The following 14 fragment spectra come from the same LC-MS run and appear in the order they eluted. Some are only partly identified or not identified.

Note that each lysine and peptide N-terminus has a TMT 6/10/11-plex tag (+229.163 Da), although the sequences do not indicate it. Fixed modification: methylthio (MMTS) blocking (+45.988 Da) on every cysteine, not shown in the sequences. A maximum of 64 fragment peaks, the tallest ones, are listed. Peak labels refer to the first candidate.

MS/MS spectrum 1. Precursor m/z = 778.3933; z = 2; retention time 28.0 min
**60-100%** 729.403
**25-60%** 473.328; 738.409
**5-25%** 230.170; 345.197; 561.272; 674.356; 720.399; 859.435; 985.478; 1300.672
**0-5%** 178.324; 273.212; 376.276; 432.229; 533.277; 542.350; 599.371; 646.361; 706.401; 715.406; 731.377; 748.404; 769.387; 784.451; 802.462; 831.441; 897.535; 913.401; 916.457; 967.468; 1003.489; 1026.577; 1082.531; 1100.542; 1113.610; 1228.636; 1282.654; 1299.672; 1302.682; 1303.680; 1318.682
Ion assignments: 230.170 is whole tag, 345.197 is b1, 376.276 is y1, 473.328 is y2, 542.350 is y3-18, 599.371 is y4-18, 729.403 is precursor-98^2, 769.387 is precursor-18^2, 784.451 is y6-18, 802.462 is y6, 897.535 is y7-18, 985.478 is b8-98, 1026.577 is y8-18, 1082.531 is b9-98, 1113.610 is y9-98
Possible sequences:
#1 N[Deamidated]S[Phospho]ELGQGSPK, probability 80%

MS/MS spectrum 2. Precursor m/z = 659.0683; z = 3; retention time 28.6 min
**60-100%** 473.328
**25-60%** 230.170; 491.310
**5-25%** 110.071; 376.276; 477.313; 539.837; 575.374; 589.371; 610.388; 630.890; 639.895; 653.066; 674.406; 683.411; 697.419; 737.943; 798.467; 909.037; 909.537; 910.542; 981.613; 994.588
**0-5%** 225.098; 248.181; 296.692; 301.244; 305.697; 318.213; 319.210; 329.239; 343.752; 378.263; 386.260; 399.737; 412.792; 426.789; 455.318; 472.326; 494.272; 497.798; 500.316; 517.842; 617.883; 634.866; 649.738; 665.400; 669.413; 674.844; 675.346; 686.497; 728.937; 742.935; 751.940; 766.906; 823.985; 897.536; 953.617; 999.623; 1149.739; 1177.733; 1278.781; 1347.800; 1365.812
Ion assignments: 110.071 is imm H, 225.098 is SH internal, 230.170 is whole tag, 301.244 is a1, 305.697 is y3^2, 329.239 is b1, 343.752 is b2^2, 376.276 is y1, 378.263 is b3^2, 399.737 is y5^2, 426.789 is b4^2, 455.318 is y2-18, 473.328 is y2, 491.310 is b5^2, 497.798 is y7^2, 539.837 is b6^2, 589.371 is b7^2, 610.388 is y3, 630.890 is b8-18^2, 639.895 is b8^2, 653.066 is precursor-18^3, 674.406 is b9-18^2, 683.411 is b9^2, 686.497 is b2, 697.419 is y4, 742.935 is b10-18^2, 751.940 is b10^2, 798.467 is y5, 823.985 is y11^2, 897.536 is y6, 953.617 is a5, 981.613 is b5, 994.588 is y7, 1149.739 is a7, 1177.733 is b7, 1278.781 is b8, 1347.800 is b9-18, 1365.812 is b9
Possible sequences:
#1 VKS[Dehydrated]PEPVTSHPK, probability 90%

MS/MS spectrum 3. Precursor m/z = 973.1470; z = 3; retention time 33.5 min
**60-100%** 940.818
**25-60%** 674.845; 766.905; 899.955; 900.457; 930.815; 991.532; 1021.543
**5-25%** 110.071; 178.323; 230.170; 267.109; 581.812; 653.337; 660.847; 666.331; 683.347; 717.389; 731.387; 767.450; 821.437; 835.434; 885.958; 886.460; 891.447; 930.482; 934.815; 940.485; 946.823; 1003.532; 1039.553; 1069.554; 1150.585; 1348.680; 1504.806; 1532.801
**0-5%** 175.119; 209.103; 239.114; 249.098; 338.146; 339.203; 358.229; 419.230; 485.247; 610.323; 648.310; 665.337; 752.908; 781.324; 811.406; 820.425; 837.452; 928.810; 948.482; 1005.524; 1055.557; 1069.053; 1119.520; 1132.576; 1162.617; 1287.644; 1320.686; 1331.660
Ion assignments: 110.071 is imm H, 175.119 is y1, 230.170 is whole tag, 339.203 is QPL internal, 358.229 is b1, 419.230 is b5^2, 485.247 is y5-98, 581.812 is b8^2, 610.323 is b9^2, 666.331 is b10-17^2, 674.845 is b10^2, 683.347 is y7-98, 731.387 is b11^2, 766.905 is b12^2, 781.324 is y7, 811.406 is y8-98, 820.425 is b5-17, 835.434 is b13^2, 837.452 is b5, 1021.543 is y10-98, 1119.520 is y10, 1162.617 is b8, 1320.686 is a10, 1331.660 is b10-17, 1348.680 is b10, 1504.806 is a12, 1532.801 is b12
Possible sequences:
#1 QGHREPVQ[Deamidated]GEIAHQPLQPTGPS[Phospho]SR as its M+1 isotope, probability 90%

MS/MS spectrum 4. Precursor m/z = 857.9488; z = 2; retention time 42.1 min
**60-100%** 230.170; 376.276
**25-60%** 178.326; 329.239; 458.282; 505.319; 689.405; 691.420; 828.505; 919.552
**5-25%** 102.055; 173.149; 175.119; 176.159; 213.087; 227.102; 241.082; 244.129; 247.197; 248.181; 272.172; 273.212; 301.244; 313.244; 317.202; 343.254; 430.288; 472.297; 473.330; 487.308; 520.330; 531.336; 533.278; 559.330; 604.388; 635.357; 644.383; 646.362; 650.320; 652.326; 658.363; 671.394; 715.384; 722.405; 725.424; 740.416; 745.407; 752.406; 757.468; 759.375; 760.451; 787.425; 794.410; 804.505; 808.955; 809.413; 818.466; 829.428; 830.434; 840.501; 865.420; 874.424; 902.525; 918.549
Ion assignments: 102.055 is imm E, 230.170 is whole tag, 301.244 is a1, 329.239 is b1, 376.276 is y1, 430.288 is a2, 458.282 is b2, 487.308 is y2-18, 505.319 is y2, 531.336 is a3, 559.330 is b3, 604.388 is y3, 646.362 is b4, 691.420 is y4, 804.505 is y5, 918.549 is y6, 919.552 is y6 M+1
Possible sequences:
#1 VETSCNLSVEK as its M+2 isotope, probability 95%

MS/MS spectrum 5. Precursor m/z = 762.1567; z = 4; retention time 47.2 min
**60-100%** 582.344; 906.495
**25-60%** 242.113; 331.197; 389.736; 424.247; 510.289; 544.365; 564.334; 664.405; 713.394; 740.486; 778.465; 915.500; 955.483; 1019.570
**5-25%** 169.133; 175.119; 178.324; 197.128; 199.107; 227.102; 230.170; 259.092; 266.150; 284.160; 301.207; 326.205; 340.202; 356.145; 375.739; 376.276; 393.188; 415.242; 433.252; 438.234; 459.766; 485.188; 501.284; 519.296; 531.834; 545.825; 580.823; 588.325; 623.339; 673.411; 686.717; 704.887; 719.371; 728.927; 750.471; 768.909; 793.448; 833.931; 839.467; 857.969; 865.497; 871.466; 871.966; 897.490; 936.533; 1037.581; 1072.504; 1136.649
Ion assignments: 169.133 is PV-28 internal, 197.128 is PV internal, 199.107 is PE-28 internal, 227.102 is PE internal, 230.170 is whole tag, 259.092 is EE internal, 266.150 is PPA internal, 284.160 is SPV internal, 301.207 is b1, 356.145 is PEE internal, 376.276 is y1, 485.188 is PEEE internal, 531.834 is y8-98^2, 544.365 is y3, 564.334 is b4-18, 580.823 is y8^2, 582.344 is b4, 664.405 is y11-98^2, 704.887 is y11-17^2, 713.394 is y11^2, 728.927 is y12-98^2, 740.486 is y5, 750.471 is a6, 768.909 is y12-18^2, 778.465 is b6, 793.448 is y13-98^2, 833.931 is y13-17^2, 857.969 is y14-98^2, 865.497 is b7, 906.495 is y15-98^2, 936.533 is b8, 955.483 is y15^2, 1019.570 is b9-18, 1037.581 is b9, 1136.649 is b10
Possible sequences:
#1 APPSPVSATVPEEEPPAPRS[Phospho]PVPAK, probability 99%

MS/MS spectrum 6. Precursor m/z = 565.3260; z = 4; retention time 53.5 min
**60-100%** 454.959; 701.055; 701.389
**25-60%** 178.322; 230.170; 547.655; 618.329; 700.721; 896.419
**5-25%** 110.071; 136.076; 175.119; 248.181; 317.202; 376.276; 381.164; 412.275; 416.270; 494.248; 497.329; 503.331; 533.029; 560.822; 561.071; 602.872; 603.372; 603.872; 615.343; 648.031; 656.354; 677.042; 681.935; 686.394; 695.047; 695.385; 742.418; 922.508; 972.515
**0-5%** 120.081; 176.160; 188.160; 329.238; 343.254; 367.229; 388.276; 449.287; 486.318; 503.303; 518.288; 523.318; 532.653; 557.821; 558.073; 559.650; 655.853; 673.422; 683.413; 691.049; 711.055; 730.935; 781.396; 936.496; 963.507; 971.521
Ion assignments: 120.081 is imm F, 136.076 is imm Y, 175.119 is y1, 230.170 is whole tag, 317.202 is b1, 388.276 is a2, 416.270 is b2, 454.959 is y8^3, 503.303 is b3, 547.655 is y10^3, 560.822 is precursor-18^4, 561.071 is precursor-17^4, 618.329 is b4, 648.031 is y13^3, 655.853 is b8^2, 656.354 is b8^2 M+1, 673.422 is y8-17^2, 681.935 is y8^2, 695.385 is b13^3, 730.935 is y9-17^2, 781.396 is b5, 896.419 is b6
Possible sequences:
#1 SVSDYDGKLSS[Dehydrated]FKR, probability 45%
#2 SVSDYDGKLS[Dehydrated]SFKR, probability 45%
Localization is not certain.

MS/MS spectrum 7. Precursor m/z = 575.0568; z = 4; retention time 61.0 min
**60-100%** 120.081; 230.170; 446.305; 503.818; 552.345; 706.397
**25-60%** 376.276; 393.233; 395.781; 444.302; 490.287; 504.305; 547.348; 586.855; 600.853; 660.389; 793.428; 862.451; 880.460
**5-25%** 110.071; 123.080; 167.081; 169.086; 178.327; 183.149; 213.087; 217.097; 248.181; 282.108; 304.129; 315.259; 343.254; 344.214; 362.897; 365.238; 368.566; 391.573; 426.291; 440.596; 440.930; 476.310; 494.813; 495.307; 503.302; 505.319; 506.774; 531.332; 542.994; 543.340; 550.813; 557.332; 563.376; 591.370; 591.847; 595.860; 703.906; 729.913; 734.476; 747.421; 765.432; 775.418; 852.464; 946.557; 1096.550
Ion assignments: 120.081 is imm F, 213.087 is PN[Deamidated] internal, 230.170 is whole tag, 315.259 is a1, 343.254 is b1, 376.276 is y1, 395.781 is y3^2, 426.291 is b2-18, 444.302 is b2, 494.813 is y5-98^2, 543.340 is y6-98^2, 563.376 is a3, 586.855 is y7-98^2, 591.370 is b3, 660.389 is y8-98^2, 703.906 is y9-98^2, 706.397 is b4, 747.421 is y10-98^2, 765.432 is a5, 775.418 is b5-18, 793.428 is b5, 852.464 is a6, 862.451 is b6-18, 880.460 is b6, 1096.550 is b8-18
Possible sequences:
#1 LTFDSSFSPN[Deamidated]T[Phospho]GKK, probability 90%

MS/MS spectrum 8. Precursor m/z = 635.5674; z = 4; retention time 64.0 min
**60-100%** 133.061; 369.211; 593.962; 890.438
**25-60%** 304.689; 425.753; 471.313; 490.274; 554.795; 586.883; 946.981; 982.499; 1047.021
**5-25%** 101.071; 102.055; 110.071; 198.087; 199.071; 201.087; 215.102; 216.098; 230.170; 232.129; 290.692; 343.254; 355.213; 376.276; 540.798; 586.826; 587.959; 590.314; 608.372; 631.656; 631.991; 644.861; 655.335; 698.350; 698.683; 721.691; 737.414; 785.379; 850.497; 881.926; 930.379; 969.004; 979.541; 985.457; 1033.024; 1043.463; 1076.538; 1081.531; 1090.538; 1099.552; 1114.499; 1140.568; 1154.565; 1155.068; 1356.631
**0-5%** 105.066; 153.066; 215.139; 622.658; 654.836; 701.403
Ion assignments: 101.071 is imm Q, 102.055 is imm E, 110.071 is imm H, 133.061 is y1, 198.087 is SQ-18 internal, 201.087 is EA internal, 215.102 is y2-17, 216.098 is SQ internal, 230.170 is whole tag, 232.129 is y2, 304.689 is b3^2, 343.254 is b1, 369.211 is b4^2, 425.753 is b5^2, 471.313 is b2, 490.274 is b6^2, 554.795 is b7^2, 590.314 is b8^2, 593.962 is b13^3, 608.372 is b3, 631.656 is b14^3, 631.991 is b14^3 M+1, 654.836 is b9^2, 655.335 is b15^3, 698.350 is b16^3, 698.683 is b16^3 M+1, 737.414 is b4, 850.497 is b5, 881.926 is b13-17^2, 890.438 is b13^2, 946.981 is b14^2, 979.541 is b6, 982.499 is b15^2, 1047.021 is b16^2, 1081.531 is b17-18^2, 1090.538 is b17^2, 1154.565 is b18^2, 1155.068 is b18^2 M+1
Possible sequences:
#1 IQHELEEAEERADIAESQVN, probability 50%
#2 LQHELEEAEERADIAESQVN, probability 50%
These differ only by I and L, which have the same mass.

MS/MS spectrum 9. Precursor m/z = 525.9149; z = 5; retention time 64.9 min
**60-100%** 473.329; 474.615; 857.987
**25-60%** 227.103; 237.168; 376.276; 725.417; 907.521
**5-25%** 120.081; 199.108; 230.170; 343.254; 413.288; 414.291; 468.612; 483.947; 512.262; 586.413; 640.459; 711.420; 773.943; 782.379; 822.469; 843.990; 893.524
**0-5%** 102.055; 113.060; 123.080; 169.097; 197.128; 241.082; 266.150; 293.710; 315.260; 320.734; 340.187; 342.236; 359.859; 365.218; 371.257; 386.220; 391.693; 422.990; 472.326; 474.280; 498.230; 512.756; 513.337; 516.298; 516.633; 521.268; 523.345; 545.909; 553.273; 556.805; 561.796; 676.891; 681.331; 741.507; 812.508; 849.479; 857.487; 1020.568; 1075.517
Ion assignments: 102.055 is imm E, 169.097 is PA internal, 197.128 is VP internal, 199.108 is PE-28 internal, 227.103 is PE internal, 230.170 is whole tag, 237.168 is y2^2, 266.150 is PPA internal, 293.710 is y3^2, 315.260 is a1, 340.187 is PEI internal, 343.254 is b1, 365.218 is PPAV internal, 376.276 is y1, 414.291 is b2, 473.329 is y2, 513.337 is b7^2, 586.413 is y3, 640.459 is b4, 676.891 is b10^2, 725.417 is b11^2, 741.507 is b5, 773.943 is b12^2, 812.508 is y5, 822.469 is b13^2, 849.479 is b14-17^2, 857.987 is b14^2, 907.521 is b15^2, 1020.568 is b17^2
Possible sequences:
#1 IAIITQREES[Dehydrated]PPPAVPEIPK, probability 70%
#2 IAIITQREE[Dehydrated]SPPPAVPEIPK, probability 10%
#3 IAIITQRE[Dehydrated]ESPPPAVPEIPK, probability 10%
Localization is not certain.

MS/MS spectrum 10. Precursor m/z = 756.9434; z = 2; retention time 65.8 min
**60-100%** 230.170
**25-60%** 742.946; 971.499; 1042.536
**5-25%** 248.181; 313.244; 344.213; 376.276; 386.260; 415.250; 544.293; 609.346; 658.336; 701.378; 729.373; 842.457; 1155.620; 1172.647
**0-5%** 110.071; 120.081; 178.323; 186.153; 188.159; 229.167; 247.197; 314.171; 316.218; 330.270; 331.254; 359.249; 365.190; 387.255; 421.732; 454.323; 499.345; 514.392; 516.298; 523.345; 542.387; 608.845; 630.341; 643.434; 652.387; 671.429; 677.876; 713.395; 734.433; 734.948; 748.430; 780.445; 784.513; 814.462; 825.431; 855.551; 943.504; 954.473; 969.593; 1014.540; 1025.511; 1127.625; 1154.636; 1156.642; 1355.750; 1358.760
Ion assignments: no ion series assigned
Possible sequences: unassigned

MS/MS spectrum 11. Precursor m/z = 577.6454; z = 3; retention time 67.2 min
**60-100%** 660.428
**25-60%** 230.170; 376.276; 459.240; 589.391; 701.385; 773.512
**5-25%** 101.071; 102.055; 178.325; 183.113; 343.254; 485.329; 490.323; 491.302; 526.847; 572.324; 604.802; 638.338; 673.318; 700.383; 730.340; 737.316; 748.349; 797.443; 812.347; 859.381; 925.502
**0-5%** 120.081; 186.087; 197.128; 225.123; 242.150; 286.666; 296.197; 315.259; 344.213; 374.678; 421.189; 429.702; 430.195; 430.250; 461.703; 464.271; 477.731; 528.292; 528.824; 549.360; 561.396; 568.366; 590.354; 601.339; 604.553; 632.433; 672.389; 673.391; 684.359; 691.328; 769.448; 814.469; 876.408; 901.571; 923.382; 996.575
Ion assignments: 101.071 is imm Q, 120.081 is imm F, 186.087 is QG internal, 230.170 is whole tag, 242.150 is LQ internal, 315.259 is a1, 343.254 is b1, 376.276 is y1, 490.323 is b2, 491.302 is y2, 561.396 is a3, 589.391 is b3, 632.433 is a4, 660.428 is b4, 773.512 is b5, 901.571 is b6
Possible sequences:
#1 LFVALQGCMDK as its M+2 isotope, probability 98%

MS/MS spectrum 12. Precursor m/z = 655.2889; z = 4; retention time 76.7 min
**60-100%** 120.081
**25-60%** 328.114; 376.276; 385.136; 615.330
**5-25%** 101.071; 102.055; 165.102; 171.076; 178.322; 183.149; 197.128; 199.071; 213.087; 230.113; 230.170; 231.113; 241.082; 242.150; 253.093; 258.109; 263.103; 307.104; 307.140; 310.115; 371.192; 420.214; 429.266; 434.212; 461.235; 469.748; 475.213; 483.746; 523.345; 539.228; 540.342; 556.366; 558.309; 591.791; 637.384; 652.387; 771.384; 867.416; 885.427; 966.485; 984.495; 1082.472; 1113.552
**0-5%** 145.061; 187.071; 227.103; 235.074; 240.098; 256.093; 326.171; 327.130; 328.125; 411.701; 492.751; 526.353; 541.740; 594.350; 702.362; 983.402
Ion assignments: 101.071 is imm Q, 102.055 is imm E, 120.081 is imm F, 230.170 is whole tag, 240.098 is GAE-18 internal, 258.109 is GAE internal, 371.192 is IQE internal, 429.266 is b3, 558.309 is b4, 615.330 is b5, 702.362 is b6, 771.384 is b7-98, 885.427 is b8-98, 983.402 is b8, 984.495 is b9-98, 1082.472 is b9
Possible sequences:
#1 AGAEGSS[Phospho]NVFSM[Oxidation]FDQTQIQEF, probability 80%
#2 AGAEGS[Phospho]SNVFSM[Oxidation]FDQTQIQEF, probability 5%
Localization is not certain.

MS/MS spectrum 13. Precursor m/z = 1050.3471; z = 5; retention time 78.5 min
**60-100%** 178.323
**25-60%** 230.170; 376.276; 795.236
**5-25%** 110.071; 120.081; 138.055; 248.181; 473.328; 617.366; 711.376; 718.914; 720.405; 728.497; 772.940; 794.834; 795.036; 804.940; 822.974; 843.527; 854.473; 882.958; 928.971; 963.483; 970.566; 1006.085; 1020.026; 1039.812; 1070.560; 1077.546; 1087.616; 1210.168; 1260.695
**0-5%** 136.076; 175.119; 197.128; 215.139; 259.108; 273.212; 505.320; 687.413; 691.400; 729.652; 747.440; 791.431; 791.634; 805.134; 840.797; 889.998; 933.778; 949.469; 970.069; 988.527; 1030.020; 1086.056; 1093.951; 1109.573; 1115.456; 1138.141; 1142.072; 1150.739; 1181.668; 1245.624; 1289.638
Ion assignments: 120.081 is imm F, 136.076 is imm Y, 175.119 is y1, 230.170 is whole tag, 718.914 is b8^2, 728.497 is y4, 804.940 is b10^2, 840.797 is y19^3, 843.527 is y5, 854.473 is b11^2, 928.971 is b12^2, 963.483 is b13-18^2, 970.566 is y13^2, 1006.085 is y14^2, 1020.026 is b14-18^2, 1077.546 is b15-17^2, 1086.056 is b15^2, 1087.616 is y15^2, 1138.141 is y16^2, 1142.072 is b16-17^2, 1181.668 is y17^2, 1210.168 is y18^2, 1260.695 is y19^2
Possible sequences:
#1 M[Oxidation]FIIDKVDGDVCSLNEFS[Phospho]ITGSTYAPEGEVLKN[Deamidated]DKPVR as its M+1 isotope, probability 90%

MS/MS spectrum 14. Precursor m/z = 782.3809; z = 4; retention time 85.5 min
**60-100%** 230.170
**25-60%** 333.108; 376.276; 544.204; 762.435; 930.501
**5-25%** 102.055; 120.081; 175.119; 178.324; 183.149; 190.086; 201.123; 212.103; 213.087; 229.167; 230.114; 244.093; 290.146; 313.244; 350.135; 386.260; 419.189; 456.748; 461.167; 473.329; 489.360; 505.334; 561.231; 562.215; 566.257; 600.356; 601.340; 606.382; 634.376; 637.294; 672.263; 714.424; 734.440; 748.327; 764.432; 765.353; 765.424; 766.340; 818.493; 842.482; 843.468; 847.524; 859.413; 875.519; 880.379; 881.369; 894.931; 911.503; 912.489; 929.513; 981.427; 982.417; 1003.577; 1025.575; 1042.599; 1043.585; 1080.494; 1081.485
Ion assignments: 102.055 is imm E, 120.081 is imm F, 175.119 is y1, 230.170 is whole tag, 290.146 is y2, 419.189 is y3, 566.257 is y4, 601.340 is b3, 637.294 is y5, 714.424 is b4, 748.327 is y6-17, 765.353 is y6, 843.468 is b5, 880.379 is y7, 912.489 is b6-18, 930.501 is b6, 981.427 is y8, 1025.575 is b7-18, 1043.585 is b7, 1080.494 is y9
Possible sequences:
#1 LQ[Deamidated]ELESLIANLGTGDDM[Oxidation]VTDQAFEDR, probability 75%
#2 LQELESLIANLGTGDDM[Oxidation]VTDQAFEDR as its M+1 isotope, probability 15%
The 1 Da shift has two readings: isotope or deamidation.

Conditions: Derived from Mus musculus. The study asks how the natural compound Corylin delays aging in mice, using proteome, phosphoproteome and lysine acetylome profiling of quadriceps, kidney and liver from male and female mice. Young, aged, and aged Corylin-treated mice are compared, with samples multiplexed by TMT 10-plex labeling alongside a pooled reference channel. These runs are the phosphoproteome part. Conditions of this sample: strain: C57BL/6J; material: quadriceps muscle; extract: TiO2 phosphopeptide enrichment (acetyl-lysine flow-through); sex: male; mixed groups: young, aged, aged + Corylin, pooled reference. Peptides were generated by digestion with trypsin. Tandem mass spectra were obtained on Orbitrap Fusion Lumos.